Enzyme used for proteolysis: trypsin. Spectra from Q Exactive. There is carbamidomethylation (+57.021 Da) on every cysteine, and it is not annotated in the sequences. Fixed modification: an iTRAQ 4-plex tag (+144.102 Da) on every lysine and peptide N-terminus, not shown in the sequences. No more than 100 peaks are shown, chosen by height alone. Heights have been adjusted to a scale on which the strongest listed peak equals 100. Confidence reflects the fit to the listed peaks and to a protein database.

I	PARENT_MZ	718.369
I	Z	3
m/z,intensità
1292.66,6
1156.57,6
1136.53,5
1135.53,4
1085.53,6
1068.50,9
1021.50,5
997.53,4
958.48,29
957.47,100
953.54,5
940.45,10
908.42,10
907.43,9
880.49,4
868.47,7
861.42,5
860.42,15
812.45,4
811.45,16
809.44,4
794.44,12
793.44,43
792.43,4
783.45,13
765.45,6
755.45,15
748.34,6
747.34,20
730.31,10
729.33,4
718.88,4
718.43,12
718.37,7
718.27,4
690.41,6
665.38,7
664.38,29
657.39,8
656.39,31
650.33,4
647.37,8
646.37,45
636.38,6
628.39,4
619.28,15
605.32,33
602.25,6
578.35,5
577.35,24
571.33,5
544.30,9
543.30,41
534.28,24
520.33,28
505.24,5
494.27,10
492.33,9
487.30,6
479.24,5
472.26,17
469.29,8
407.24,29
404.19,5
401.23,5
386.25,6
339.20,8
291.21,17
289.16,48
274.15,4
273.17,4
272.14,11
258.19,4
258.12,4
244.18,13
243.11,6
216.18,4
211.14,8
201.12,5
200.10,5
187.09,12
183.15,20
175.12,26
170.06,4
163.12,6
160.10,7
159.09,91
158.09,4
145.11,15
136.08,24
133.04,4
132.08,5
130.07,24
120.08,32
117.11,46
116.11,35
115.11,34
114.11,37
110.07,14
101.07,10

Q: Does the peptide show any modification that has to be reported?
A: Nope.

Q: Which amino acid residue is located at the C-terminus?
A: R (arginine).

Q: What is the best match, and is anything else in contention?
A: VYIGSFWAQPLQNTDNR (99%)

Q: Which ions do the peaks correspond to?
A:
- 101.07: imm Q
- 114.11: tag reporter
- 115.11: tag reporter
- 116.11: tag reporter
- 117.11: tag reporter
- 120.08: imm F
- 136.08: imm Y
- 145.11: tag ion
- 158.09: y1-17
- 159.09: imm W
- 160.10: imm W M+1
- 175.12: y1
- 183.15: int PL-28
- 200.10: int AQ
- 211.14: int PL
- 216.18: a1
- 243.11: int QN
- 244.18: b1
- 258.12: int WA
- 272.14: y2-17
- 289.16: y2
- 339.20: int QPL
- 404.19: y3
- 407.24: b2
- 479.24: y8^2
- 492.33: a3
- 505.24: y4
- 520.33: b3
- 577.35: b4
- 578.35: b4 M+1
- 602.25: y5-17
- 619.28: y5
- 636.38: a5
- 646.37: b5-18
- 647.37: b5-18 M+1
- 664.38: b5
- 665.38: b5 M+1
- 718.37: parent^3
- 729.33: y6-18
- 730.31: y6-17
- 747.34: y6
- 748.34: y6 M+1
- 783.45: a6
- 793.44: b6-18
- 794.44: b6-18 M+1
- 811.45: b6
- 812.45: b6 M+1
- 860.42: y7
- 861.42: y7 M+1
- 940.45: y8-17
- 957.47: y8
- 958.48: y8 M+1
- 997.53: b7
- 1068.50: y9-17
- 1085.53: y9
- 1156.57: y10

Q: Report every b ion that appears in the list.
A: b1, b2, b3, b4, b5, b6 and b7.

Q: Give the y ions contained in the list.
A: y1, y2, y3, y4, y5, y6, y7, y8, y9 and y10.

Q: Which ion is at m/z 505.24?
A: The signal at m/z 505.24 corresponds to y4, namely the last 4 residues (TDNR), charge 1+.